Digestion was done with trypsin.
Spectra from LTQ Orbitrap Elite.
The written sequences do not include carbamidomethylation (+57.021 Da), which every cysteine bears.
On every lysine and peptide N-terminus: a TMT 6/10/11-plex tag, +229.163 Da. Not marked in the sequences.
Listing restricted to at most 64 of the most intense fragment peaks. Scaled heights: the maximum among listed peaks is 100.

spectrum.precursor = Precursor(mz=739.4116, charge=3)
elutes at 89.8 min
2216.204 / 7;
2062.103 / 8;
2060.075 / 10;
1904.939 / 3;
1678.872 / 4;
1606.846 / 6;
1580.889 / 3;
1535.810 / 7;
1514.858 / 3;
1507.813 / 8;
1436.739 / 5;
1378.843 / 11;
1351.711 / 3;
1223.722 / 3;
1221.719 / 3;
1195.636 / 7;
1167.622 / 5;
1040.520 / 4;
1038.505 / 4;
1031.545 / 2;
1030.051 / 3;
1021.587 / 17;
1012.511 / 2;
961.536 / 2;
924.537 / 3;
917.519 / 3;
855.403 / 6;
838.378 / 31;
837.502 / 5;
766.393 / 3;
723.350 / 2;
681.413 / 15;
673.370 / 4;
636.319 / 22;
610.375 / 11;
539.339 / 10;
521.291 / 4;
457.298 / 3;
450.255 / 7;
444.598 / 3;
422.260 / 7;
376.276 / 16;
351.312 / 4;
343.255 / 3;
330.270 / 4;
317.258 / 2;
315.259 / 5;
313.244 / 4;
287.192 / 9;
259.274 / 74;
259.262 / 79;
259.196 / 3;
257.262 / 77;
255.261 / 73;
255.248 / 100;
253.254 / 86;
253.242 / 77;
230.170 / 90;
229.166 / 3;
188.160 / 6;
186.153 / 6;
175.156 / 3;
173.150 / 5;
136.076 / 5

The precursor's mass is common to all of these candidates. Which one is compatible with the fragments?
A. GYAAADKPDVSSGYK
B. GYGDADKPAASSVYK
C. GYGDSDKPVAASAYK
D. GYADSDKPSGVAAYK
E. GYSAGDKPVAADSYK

GYADSDKPSGVAAYK, choice D.

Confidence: confident, 99%
Interpreted peaks:
  230.17 tag ion
  838.38 b(6)
  636.32 b(4)
  1021.59 y(8)
  376.28 y(1)
  681.41 y(4)
  1378.84 y(9)
  610.38 y(3)
  539.34 y(2)
  287.19 b(1)
  1507.81 a(11)
  450.26 b(2)
  422.26 a(2)
  2216.20 p
  1535.81 b(11)
  1195.64 b(7)
  1606.85 b(12)
  837.50 y(6)
  1436.74 b(10)
  136.08 immonium Y
  521.29 b(3)
  259.20 a(1)
  924.54 y(7)
  723.35 b(5)